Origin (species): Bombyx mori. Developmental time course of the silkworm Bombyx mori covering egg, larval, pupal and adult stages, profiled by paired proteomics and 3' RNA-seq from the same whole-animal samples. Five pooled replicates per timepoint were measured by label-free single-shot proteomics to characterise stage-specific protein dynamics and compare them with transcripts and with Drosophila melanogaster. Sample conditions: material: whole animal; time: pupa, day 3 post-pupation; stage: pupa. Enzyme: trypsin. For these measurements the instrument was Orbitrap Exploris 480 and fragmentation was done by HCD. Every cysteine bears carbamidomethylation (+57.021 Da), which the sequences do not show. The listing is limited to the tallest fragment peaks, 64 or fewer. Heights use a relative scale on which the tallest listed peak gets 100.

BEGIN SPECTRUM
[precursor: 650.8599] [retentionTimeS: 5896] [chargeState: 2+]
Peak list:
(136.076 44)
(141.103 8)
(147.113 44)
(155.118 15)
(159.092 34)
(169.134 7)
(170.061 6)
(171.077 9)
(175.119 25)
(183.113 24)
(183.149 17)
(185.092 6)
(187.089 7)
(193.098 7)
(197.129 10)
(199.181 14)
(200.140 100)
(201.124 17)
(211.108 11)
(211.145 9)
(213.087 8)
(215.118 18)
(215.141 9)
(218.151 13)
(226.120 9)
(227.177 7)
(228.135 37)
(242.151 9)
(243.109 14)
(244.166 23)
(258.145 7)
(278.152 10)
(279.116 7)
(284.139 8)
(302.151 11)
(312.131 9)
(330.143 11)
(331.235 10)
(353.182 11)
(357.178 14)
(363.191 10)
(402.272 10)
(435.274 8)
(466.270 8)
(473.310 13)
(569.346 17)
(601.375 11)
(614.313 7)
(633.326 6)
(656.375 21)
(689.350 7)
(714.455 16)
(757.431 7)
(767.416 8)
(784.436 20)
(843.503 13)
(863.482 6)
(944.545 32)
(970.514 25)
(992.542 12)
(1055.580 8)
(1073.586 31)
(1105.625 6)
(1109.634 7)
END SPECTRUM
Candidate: NLETELQAALAK (0.99)
Mods: none
Calculated mass: 1299.7034 Da
Intensity explained: 39%
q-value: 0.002
Explained peaks:
200.140	a2
147.113	y1
228.135	b2
944.545	y9
1073.586	y10
201.124	y2-NH3
714.455	y7
357.178	b3
473.310	y5
843.503	y8
218.151	y2
601.375	y6
211.108	b2-NH3
402.272	y4
331.235	y3
1055.580	y10-H2O